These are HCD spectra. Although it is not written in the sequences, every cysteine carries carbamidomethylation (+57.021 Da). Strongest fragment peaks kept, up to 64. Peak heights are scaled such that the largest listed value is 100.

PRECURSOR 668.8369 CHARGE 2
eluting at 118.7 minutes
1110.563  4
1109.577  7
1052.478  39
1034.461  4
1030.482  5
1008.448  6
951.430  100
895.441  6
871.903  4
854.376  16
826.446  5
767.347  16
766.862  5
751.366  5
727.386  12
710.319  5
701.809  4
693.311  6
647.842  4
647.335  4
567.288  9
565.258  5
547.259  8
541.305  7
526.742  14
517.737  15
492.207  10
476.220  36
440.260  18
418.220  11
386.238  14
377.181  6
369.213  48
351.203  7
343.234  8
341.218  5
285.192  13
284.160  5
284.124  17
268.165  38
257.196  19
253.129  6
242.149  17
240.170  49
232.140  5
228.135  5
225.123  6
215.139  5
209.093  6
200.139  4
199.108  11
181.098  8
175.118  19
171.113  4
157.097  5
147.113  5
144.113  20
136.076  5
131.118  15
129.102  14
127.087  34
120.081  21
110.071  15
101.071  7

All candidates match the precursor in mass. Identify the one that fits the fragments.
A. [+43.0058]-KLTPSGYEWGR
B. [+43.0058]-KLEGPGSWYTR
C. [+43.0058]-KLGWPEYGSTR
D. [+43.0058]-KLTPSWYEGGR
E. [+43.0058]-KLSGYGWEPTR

Answer: A, [+43.0058]-KLTPSGYEWGR.

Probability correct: 0.99
Peak assignments:
y(8): 951.430
b(3)-NH3: 369.213
y(9): 1052.478
b(2)-NH3: 268.165
y(8)++: 476.220
a(1): 144.113
a(2): 257.196
y(1): 175.118
y(6): 767.347
y(7): 854.376
y(9)-H2O++: 517.737
b(3): 386.238
y(9)++: 526.742
b(2): 285.192
int(TP): 199.108
y(3): 418.220
y(4): 547.259
int(TP-H2O): 181.098
Y immonium: 136.076
y(5): 710.319
int(LT): 215.139
y(2): 232.140
int(TP-CO): 171.113
y(9)-H2O: 1034.461